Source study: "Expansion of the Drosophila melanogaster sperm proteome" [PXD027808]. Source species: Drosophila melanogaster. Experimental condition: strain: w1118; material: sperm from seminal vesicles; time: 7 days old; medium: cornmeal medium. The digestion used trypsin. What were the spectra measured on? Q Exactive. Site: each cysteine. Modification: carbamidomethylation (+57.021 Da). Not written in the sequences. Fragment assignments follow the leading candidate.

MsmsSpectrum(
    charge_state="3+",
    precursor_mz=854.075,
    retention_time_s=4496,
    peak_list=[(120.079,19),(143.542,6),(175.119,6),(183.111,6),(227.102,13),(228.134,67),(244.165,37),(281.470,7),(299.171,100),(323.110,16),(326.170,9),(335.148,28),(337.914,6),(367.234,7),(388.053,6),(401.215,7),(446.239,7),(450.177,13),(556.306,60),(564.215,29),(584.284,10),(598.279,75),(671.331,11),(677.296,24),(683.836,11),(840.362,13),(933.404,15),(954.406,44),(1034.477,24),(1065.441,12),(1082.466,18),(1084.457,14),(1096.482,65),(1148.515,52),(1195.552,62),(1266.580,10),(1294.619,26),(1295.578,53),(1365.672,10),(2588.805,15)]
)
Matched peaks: 175.119 (y1 +R), 335.148 (y2 +C), 450.177 (y3 +D), 564.215 (y4 +N), 677.296 (y5 +I), 840.362 (y6 +Y), 954.406 (y7 +N), 1082.466 (y8 +Q), 1266.580 (y10 +AL), 1096.482 (b10), 1195.552 (b11 +V), 598.279 (b11^2), 1294.619 (b12 +V), 1365.672 (b13 +A), 1065.441 (y8-NH3), 227.102 (PE internal), 228.134 (IN internal), 326.170 (PEV internal)
Ranked matches:
  AGERPEETPEVVALQNYINDCR (confidence 0.99)
Molecular formula: C107H170N32O39S
Bonds covered: 12 of 21
Protein match: Dynein, axonemal, heavy chain 3, isoform D (Dnah3, Q9VZ77)
Protein positions: 919-940
Organism: Drosophila melanogaster
Observed mass: 2559.203 Da
Order taken from the database: A1-E10